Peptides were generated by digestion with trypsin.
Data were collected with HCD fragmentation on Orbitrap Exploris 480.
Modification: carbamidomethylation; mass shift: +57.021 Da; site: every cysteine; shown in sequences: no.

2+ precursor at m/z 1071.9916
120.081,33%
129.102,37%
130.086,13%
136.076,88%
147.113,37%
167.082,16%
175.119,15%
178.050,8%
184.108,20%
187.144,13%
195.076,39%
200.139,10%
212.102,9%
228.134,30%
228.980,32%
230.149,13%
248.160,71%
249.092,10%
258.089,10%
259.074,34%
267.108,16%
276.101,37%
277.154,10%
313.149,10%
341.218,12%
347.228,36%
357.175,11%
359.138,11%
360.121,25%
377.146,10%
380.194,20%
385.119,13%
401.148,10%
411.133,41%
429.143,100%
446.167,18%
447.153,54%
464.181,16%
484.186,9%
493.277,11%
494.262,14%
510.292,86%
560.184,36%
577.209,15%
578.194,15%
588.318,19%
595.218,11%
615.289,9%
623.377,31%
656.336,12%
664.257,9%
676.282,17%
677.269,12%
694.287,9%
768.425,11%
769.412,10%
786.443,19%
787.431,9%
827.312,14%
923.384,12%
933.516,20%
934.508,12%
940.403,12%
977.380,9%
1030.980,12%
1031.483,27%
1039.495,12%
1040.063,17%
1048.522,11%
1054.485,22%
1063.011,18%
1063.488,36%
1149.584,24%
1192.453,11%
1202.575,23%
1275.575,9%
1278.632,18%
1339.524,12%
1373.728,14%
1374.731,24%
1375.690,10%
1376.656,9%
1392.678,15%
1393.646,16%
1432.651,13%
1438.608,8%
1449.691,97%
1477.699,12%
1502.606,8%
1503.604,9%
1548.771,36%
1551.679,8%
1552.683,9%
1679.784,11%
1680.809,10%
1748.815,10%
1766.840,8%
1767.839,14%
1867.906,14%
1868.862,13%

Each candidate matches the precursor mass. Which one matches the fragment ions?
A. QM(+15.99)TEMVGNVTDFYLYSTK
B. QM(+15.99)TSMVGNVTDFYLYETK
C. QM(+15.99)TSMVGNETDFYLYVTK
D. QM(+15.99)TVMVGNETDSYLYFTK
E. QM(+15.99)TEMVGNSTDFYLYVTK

C. Ion matches (b and y): 6 for A, 14 for B, 21 for C, 6 for D and 13 for E.

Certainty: 0.99
What each peak is: [(120.081, "Imm-F"), (129.102, "y1-H2O"), (130.086, "y1-NH3"), (136.076, "Imm-Y"), (147.113, "y1"), (212.102, "b2-CH4SO"), (230.149, "y2-H2O"), (248.160, "y2"), (249.092, "int M(+15.99)T"), (258.089, "b2-H2O"), (259.074, "b2-NH3"), (276.101, "b2"), (277.154, "int YL"), (313.149, "b3-CH4SO"), (347.228, "y3"), (359.138, "b3-H2O"), (360.121, "b3-NH3"), (377.146, "b3"), (446.167, "b4-H2O"), (447.153, "b4-NH3"), (464.181, "b4"), (510.292, "y4"), (577.209, "b5-H2O"), (578.194, "b5-NH3"), (595.218, "b5"), (623.377, "y5"), (676.282, "b6-H2O"), (677.269, "b6-NH3"), (694.287, "b6"), (768.425, "y6-H2O"), (769.412, "y6-NH3"), (786.443, "y6"), (933.516, "y7"), (977.380, "b9-NH3"), (1048.522, "y8"), (1063.488, "precursor-NH3++"), (1149.584, "y9"), (1192.453, "b11-H2O"), (1278.632, "y10"), (1339.524, "b12-H2O"), (1392.678, "y11"), (1432.651, "y12-NH3"), (1449.691, "y12"), (1502.606, "b13-H2O"), (1503.604, "b13-NH3"), (1548.771, "y13"), (1679.784, "y14"), (1748.815, "y15-H2O"), (1766.840, "y15"), (1767.839, "y15 iso1"), (1867.906, "y16")]